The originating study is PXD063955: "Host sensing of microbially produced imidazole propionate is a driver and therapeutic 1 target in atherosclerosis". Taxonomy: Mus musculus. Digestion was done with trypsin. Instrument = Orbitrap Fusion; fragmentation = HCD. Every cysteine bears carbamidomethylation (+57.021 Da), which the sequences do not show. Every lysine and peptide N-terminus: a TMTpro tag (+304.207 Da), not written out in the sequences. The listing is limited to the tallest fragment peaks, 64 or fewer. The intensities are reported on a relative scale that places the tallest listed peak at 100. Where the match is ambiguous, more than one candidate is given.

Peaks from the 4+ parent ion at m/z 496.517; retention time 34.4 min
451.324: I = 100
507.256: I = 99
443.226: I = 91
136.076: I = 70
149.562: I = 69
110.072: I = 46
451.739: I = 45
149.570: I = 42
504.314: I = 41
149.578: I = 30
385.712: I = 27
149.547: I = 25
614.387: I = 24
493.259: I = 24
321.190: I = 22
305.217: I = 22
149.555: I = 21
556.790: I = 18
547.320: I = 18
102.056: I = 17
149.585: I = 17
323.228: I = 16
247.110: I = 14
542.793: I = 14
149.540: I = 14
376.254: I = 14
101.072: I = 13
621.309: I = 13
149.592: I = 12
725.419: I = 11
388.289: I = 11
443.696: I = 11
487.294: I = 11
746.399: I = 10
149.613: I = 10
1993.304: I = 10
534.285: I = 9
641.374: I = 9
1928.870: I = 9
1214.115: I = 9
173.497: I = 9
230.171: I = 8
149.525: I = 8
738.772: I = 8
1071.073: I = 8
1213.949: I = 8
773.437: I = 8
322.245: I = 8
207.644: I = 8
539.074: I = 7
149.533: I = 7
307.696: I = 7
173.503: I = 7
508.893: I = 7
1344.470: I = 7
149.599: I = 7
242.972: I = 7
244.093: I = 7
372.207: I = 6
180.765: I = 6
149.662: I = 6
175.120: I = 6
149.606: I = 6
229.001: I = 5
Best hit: AQHEDQVEQYK
Confidence: high, 99%
Theoretical neutral mass: 1982.0354 Da
Cleavages seen: 10 of 10
From protein: Prelamin-A/C (Lmna, P48678)
Species: Mus musculus
Marked peaks:
451.324: I = 100 [y1]
507.256: I = 99 [b6(2+)]
443.226: I = 91 [b5(2+)]
136.076: I = 70 [imm Y]
149.562: I = 69 [?]
110.072: I = 46 [imm H]
451.739: I = 45 [?]
149.570: I = 42 [?]
504.314: I = 41 [b2]
149.578: I = 30 [?]
385.712: I = 27 [b4(2+)]
149.547: I = 25 [?]
614.387: I = 24 [y2]
493.259: I = 24 [?]
321.190: I = 22 [b3(2+)]
305.217: I = 22 [intact tag]
149.555: I = 21 [?]
556.790: I = 18 [b7(2+)]
547.320: I = 18 [?]
102.056: I = 17 [imm E]
149.585: I = 17 [?]
323.228: I = 16 [?]
247.110: I = 14 [?]
542.793: I = 14 [?]
149.540: I = 14 [?]
376.254: I = 14 [b1]
101.072: I = 13 [imm Q]
621.309: I = 13 [b8(2+)]
149.592: I = 12 [?]
725.419: I = 11 [y3-NH3]
388.289: I = 11 [?]
443.696: I = 11 [?]
487.294: I = 11 [?]
746.399: I = 10 [?]
149.613: I = 10 [?]
1993.304: I = 10 [?]
534.285: I = 9 [?]
641.374: I = 9 [b3]
1928.870: I = 9 [?]
1214.115: I = 9 [?]
173.497: I = 9 [?]
230.171: I = 8 [?]
149.525: I = 8 [?]
738.772: I = 8 [?]
1071.073: I = 8 [?]
1213.949: I = 8 [?]
773.437: I = 8 [?]
322.245: I = 8 [?]
207.644: I = 8 [?]
539.074: I = 7 [?]
149.533: I = 7 [?]
307.696: I = 7 [y2(2+)]
173.503: I = 7 [?]
508.893: I = 7 [?]
1344.470: I = 7 [?]
149.599: I = 7 [?]
242.972: I = 7 [?]
244.093: I = 7 [internal DQ]
372.207: I = 6 [?]
180.765: I = 6 [?]
149.662: I = 6 [?]
175.120: I = 6 [?]
149.606: I = 6 [?]
229.001: I = 5 [?]